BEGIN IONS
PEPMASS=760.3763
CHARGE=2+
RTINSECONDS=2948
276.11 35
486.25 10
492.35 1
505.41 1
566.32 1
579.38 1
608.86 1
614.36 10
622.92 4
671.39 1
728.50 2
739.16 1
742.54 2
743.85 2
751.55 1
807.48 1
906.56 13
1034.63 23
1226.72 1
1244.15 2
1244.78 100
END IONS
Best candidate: [+229.1629]-GSQM[+15.9949]GTVQPIPC[+57.0215] - 90%
Formula: C60[13C]4H107N16[15N]O21S2 | Calculated mass: 1518.7373 Da | Mass error: +0.5 ppm | Bond coverage: 4 of 11 | Taxon: Homo sapiens | Peptide ends: one end was not made by the enzyme
Peak identities: 276.11 (y2), 486.25 (y4), 614.36 (y5), 622.92 (b10²⁺), 807.48 (b6), 906.56 (b7), 1034.63 (b8), 1226.72 (b10-H2O), 1244.78 (b10)

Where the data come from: Taxonomy: Homo sapiens. The sample: run type: fraction series; strain: Jurkat; material: cells; health: T-cell acute lymphoblastic leukemia cell line; time: 4 hours; tmt channels: vehicle (DMSO) x3, ALV1 1 µM, ALV2 1 µM; fraction: 16. Enzyme used for proteolysis: trypsin. Which instrument and fragmentation? Orbitrap Fusion Lumos and CID. The fragment scans are low resolution (about ±0.5 m/z).